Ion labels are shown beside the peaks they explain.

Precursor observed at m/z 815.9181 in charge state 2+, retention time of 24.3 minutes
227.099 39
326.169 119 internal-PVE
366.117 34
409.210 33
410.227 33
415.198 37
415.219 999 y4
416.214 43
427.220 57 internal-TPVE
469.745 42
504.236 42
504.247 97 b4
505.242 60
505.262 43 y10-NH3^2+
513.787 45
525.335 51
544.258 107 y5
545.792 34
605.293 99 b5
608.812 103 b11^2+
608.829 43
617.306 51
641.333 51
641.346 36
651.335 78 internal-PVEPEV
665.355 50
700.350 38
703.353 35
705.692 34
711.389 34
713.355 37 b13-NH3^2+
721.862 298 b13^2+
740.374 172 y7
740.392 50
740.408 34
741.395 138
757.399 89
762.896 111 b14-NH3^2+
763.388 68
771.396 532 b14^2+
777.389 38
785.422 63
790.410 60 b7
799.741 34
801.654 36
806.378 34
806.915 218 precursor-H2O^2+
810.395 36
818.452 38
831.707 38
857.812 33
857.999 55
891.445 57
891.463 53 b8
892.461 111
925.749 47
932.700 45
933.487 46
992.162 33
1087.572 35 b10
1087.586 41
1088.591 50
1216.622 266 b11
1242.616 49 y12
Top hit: (ac)-AFKDTGKTPVEPEVA (prob. 0.99)
Formula: C73H115N17O25
Cleavages seen: 9 of 14
From protein: Small ribosomal subunit protein uS10 (Rps20, P60867)
Position in protein: 2-16
Species: Mus musculus

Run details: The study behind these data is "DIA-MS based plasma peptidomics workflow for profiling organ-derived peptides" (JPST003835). Source organism: Mus musculus. Experimental condition: material: pancreas; extract: endogenous peptide extract. Measurement was carried out with no protease digestion. The measurements were made on timsTOF HT.